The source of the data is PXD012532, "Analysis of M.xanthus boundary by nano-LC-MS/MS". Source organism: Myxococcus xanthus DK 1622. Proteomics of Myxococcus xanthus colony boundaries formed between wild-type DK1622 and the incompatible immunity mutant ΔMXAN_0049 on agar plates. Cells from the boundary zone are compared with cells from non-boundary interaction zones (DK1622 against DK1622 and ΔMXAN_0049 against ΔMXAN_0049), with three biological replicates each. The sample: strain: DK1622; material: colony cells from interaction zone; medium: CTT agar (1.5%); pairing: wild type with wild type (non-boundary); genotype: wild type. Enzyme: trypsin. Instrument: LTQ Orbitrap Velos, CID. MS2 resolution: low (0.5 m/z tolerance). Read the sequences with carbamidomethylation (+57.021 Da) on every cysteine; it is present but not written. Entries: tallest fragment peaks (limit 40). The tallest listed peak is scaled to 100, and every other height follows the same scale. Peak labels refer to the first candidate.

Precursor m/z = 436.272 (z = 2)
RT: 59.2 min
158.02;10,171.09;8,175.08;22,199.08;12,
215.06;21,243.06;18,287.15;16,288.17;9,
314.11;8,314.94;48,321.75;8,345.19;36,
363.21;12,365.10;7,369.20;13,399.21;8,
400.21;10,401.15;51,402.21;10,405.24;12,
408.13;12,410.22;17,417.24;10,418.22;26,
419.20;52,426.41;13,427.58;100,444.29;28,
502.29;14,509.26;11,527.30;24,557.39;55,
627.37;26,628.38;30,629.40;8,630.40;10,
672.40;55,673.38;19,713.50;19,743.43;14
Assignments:
m/z 175.08: y1
m/z 288.17: y2
m/z 345.19: y3
m/z 444.29: y4
m/z 557.39: y5
m/z 713.50: y7
m/z 527.30: b6
m/z 410.22: b5-H2O
m/z 509.26: b6-H2O
m/z 287.15: a4
m/z 400.21: a5
m/z 427.58: parent-H2O++
Interpretation: GTGVLVGLR - firm
PTMs: none
Theoretical neutral mass: 870.5287 Da
From protein: Glyoxalase family protein (MXAN_6123, Q1CZB5)
Location: 61-69
Species: Myxococcus xanthus
Observed mass: 870.529 Da
Order not shown by the fragments: G1-T2, G3-V4